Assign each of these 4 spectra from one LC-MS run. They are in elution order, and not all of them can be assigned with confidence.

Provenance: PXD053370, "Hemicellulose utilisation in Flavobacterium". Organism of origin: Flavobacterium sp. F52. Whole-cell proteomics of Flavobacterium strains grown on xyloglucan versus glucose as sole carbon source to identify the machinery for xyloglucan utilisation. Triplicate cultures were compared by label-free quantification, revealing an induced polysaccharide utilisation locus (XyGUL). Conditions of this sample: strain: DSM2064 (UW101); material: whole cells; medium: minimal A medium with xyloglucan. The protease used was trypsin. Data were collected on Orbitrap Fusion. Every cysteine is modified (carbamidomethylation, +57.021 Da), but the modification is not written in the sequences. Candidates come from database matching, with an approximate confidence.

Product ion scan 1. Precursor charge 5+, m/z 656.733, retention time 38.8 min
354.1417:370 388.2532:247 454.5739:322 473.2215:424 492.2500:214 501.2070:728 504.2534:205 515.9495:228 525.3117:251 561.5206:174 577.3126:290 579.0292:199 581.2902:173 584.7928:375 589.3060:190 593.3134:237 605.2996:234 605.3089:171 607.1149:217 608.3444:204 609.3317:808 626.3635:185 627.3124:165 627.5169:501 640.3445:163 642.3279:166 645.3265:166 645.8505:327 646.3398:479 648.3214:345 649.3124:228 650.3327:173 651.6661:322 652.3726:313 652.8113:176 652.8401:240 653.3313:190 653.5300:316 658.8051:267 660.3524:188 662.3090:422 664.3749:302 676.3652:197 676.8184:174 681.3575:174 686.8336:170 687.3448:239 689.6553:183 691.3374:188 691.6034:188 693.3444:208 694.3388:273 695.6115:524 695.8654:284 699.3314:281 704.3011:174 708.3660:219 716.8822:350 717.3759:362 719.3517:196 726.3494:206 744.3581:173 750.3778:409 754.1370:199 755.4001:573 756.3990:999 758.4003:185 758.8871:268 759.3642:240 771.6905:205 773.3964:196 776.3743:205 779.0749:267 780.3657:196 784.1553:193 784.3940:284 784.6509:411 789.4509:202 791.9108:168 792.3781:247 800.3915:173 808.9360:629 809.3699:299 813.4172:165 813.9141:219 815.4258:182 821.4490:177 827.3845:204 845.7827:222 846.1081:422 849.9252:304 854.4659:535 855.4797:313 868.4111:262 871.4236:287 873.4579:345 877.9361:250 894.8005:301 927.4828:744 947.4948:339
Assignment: FTN[Deamidated]HPFVTAENKFEALAAHDAIVETHGALK
Estimated probability: 90%
Other candidates: -
Labelled peaks: 354.1417 internal TN[Deamidated]H | 388.2532 y4 | 454.5739 y13+++ | 473.2215 b8++ | 501.2070 b4 | 515.9495 y15+++ | 525.3117 y5 | 577.3126 y11++ | 608.3444 y6-H2O | 609.3317 y6-NH3 | 626.3635 y6 | 645.8505 y12++ | 653.3313 prec-NH3^5 | 653.5300 prec-NH3^5 isotope | 681.3575 y13++ | 694.3388 b12++ | 708.3660 y14-NH3++ | 716.8822 y14++ | 755.4001 y7 | 759.3642 b13-NH3++ | 771.6905 b21+++ | 779.0749 y22+++ | 808.9360 y16++ | 827.3845 b7-NH3 | 845.7827 y24+++ | 854.4659 y8 | 873.4579 y17++ | 894.8005 y25+++

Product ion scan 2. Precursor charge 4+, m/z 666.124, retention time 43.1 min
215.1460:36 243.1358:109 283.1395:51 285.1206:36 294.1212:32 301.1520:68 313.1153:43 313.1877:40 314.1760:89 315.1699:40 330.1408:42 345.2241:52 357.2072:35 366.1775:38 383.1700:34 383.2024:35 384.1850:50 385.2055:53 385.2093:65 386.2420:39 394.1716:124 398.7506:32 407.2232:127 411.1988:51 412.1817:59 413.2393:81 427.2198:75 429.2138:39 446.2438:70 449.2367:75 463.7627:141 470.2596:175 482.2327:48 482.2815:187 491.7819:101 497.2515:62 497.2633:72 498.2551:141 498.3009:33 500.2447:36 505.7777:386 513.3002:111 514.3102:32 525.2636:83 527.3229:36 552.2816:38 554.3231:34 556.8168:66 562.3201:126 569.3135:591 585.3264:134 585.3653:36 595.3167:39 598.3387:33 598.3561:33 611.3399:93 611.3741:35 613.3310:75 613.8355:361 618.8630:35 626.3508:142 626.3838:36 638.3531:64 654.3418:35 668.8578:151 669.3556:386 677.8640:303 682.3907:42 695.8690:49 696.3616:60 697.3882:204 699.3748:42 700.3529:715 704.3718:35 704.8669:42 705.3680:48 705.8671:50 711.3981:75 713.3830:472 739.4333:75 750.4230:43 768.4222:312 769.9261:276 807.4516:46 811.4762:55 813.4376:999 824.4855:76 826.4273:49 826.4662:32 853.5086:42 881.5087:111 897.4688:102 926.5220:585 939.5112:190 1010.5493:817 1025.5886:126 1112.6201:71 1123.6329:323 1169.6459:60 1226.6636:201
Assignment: IEAAKPTIDAILAQGGSVILMSHLGR
Estimated probability: 99%
Other candidates: -
Labelled peaks: 243.1358 b2 | 301.1520 internal GGSV | 313.1877 internal LAQ | 330.1408 internal QGGS | 345.2241 y3 | 385.2093 b4 | 407.2232 y7++ | 413.2393 internal IDAI | 427.2198 internal PTID | 463.7627 y8++ | 470.2596 b9++ | 482.2815 y4 | 497.2633 b10-NH3++ | 498.2551 internal PTIDA | 505.7777 b10++ | 513.3002 b5 | 552.2816 y5-NH3 | 556.8168 y10++ | 562.3201 b11++ | 569.3135 y5 | 585.3264 y11++ | 611.3399 internal PTIDAI | 613.3310 y18+++ | 613.8355 y12++ | 618.8630 b12++ | 668.8578 y13-H2O++ | 669.3556 y13-NH3++ | 677.8640 y13++ | 700.3529 y6 | 704.3718 y14-H2O++ | 704.8669 y14-NH3++ | 705.3680 y14-NH3++ isotope | 705.8671 y14-NH3++ 2nd isotope | 711.3981 b7 | 713.3830 y14++ | 769.9261 y15++ | 807.4516 b8-NH3 | 813.4376 y7 | 824.4855 b8 | 826.4662 y16++ | 926.5220 y8 | 939.5112 b9 | 1010.5493 b10 | 1025.5886 y9 | 1112.6201 y10 | 1123.6329 b11 | 1169.6459 y11 | 1226.6636 y12

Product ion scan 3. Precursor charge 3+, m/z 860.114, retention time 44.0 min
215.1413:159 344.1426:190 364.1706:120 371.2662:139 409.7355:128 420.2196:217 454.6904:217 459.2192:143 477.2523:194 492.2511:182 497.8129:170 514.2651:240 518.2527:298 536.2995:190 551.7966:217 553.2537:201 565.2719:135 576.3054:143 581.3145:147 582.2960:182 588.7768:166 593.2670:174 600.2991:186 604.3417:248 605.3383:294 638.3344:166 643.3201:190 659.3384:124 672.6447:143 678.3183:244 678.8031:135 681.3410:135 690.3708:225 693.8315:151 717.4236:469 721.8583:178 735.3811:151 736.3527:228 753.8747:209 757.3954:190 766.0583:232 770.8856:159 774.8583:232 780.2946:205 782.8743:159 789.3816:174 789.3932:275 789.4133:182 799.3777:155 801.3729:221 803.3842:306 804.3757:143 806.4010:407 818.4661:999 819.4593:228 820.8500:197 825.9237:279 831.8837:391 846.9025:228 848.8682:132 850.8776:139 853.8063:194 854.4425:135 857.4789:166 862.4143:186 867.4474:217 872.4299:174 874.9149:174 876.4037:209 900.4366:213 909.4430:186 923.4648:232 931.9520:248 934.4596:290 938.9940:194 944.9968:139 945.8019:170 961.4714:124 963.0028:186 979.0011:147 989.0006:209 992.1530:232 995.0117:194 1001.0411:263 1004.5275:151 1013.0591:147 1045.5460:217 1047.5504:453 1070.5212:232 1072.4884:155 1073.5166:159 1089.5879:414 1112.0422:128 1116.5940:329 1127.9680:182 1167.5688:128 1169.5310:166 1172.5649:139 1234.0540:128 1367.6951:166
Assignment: SNKEIYAQLIDDVN[Deamidated]GVTLLAASSR
Estimated probability: 40%
Other candidates: -
Labelled peaks: 344.1426 internal IDD | 409.7355 y8++ | 420.2196 y4 | 459.2192 b4 | 536.2995 y11-H2O++ | 604.3417 y6 | 638.3344 b11++ | 717.4236 y7 | 757.3954 y15-H2O++ | 789.3816 b7-NH3 | 806.4010 b7 | 818.4661 y8 | 854.4425 prec-NH3+++ | 872.4299 b16-NH3++ | 934.4596 b8 | 979.0011 b18-H2O++ | 995.0117 y19-H2O++ | 1047.5504 b9 | 1089.5879 y11

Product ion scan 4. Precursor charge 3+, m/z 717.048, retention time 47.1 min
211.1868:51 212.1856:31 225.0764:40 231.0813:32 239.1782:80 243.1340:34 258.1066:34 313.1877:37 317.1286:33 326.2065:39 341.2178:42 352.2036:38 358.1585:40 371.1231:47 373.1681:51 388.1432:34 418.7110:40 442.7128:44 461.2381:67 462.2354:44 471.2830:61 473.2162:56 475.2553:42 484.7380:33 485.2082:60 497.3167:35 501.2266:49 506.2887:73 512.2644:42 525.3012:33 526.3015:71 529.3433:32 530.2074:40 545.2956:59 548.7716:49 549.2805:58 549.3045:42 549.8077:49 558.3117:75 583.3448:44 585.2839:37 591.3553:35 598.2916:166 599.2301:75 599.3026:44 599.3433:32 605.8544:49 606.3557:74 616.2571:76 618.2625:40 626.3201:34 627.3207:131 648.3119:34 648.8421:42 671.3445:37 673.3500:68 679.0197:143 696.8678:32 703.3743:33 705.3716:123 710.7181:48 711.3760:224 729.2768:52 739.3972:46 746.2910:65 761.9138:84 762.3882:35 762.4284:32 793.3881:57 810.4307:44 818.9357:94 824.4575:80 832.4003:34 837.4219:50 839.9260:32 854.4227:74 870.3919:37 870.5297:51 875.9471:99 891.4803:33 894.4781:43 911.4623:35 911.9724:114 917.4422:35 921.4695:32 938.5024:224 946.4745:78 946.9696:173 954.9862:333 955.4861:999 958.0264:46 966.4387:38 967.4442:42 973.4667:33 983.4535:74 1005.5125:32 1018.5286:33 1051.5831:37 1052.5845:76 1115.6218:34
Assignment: LVSPDNIDELINLLHNEAK at M+2
Estimated probability: 50%
Other candidates: LVSPDNLDELINLLHNEAK at M+2, 50%
Labelled peaks, assuming the first: 461.2381 y4 | 512.2644 b5 | 526.3015 y9++ | 598.2916 y5 | 626.3201 b6 | 627.3207 b6 isotope | 711.3760 y6 | 739.3972 b7 | 824.4575 y7 | 854.4227 b8 | 875.9471 y15++ | 921.4695 y8-NH3 | 938.5024 y8 | 966.4387 b9-NH3 | 967.4442 b9-NH3 isotope | 983.4535 b9 | 1051.5831 y9 | 1052.5845 y9 isotope